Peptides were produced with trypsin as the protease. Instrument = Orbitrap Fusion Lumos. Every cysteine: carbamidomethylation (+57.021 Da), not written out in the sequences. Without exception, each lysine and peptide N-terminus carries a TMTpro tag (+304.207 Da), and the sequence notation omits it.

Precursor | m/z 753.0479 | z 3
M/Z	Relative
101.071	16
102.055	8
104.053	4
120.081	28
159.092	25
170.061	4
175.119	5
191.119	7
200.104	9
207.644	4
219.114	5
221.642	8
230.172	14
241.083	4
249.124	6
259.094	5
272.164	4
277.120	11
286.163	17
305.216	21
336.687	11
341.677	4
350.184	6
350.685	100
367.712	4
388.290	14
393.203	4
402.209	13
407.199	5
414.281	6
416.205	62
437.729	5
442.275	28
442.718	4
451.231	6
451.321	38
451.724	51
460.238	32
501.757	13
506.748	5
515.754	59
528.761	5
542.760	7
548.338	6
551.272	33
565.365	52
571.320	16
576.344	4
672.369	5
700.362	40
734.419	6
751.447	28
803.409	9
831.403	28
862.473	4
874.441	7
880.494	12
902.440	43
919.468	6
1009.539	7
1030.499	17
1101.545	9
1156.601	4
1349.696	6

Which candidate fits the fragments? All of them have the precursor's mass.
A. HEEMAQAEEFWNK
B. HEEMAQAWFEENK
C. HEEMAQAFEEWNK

The answer is C. Counting the matched b and y ions gives 18 for A, 17 for B and 20 for C.

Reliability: very strong
Identified fragments:
- b3++, 350.685
- b4++, 416.205
- b6++, 515.754
- y2+, 565.365
- b5++, 451.724
- b5+, 902.440
- b3+, 700.362
- y1+, 451.321
- b7++, 551.272
- b4+, 831.403
- immonium F, 120.081
- y3+, 751.447
- b1+, 442.275
- immonium W, 159.092
- cleaved tag, 305.216
- b6+, 1030.499
- b2++, 286.163
- b2+, 571.320
- immonium Q, 101.071
- y4+, 880.494
- internal FE, 277.120
- b7+, 1101.545
- a4+, 803.409
- internal AQ, 200.104
- immonium E, 102.055
- b1++, 221.642
- y5+, 1009.539
- internal AF-CO, 191.119
- b7-NH3++, 542.760
- a5+, 874.441
- a1+, 414.281
- y2-NH3+, 548.338
- internal FE-CO, 249.124
- y3-NH3+, 734.419
- a3+, 672.369
- internal AF, 219.114
- internal EE, 259.094
- b6-H2O++, 506.748
- b4-H2O++, 407.199
- immonium M, 104.053
- b5-H2O++, 442.718
- y4-H2O+, 862.473
- y3-NH3++, 367.712
- b3-H2O++, 341.677
- y6+, 1156.601
- internal EE-H2O, 241.083